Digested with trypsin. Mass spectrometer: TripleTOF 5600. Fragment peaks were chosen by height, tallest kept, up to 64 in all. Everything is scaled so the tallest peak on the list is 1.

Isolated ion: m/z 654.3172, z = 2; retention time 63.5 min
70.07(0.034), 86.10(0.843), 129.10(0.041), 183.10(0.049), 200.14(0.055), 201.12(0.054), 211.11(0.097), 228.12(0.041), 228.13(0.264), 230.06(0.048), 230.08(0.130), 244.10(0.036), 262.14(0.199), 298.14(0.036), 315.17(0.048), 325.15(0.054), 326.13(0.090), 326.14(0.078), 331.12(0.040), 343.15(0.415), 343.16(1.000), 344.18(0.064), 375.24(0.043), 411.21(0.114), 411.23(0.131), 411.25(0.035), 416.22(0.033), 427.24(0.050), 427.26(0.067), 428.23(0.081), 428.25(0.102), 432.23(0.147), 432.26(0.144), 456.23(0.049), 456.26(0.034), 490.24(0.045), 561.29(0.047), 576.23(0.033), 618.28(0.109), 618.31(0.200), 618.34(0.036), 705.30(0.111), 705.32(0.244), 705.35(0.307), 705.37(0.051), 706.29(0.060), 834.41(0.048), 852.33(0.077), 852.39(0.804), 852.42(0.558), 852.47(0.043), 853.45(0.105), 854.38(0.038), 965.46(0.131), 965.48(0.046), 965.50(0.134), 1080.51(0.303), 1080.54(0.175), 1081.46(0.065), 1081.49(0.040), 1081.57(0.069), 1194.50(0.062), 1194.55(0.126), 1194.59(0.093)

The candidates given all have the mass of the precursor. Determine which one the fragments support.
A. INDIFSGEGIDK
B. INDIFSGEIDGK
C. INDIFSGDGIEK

A, INDIFSGEGIDK. Ion matches (b and y): 13 for A, 11 for B and 10 for C.

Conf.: near certain, 99%
Peak annotations:
262.14 y2
375.24 y3
432.26 y4
561.29 y5
618.31 y6
705.35 y7
852.42 y8
965.50 y9
1080.51 y10
1194.55 y11
228.13 b2
343.16 b3
456.26 b4
129.10 y1-H2O
344.18 y7-H2O^2+
834.41 y8-H2O
211.11 b2-NH3
325.15 b3-H2O
326.14 b3-NH3
200.14 a2
315.17 a3
428.25 a4
230.08 int ND
244.10 int GEG
490.24 int NDIF
86.10 immonium L/I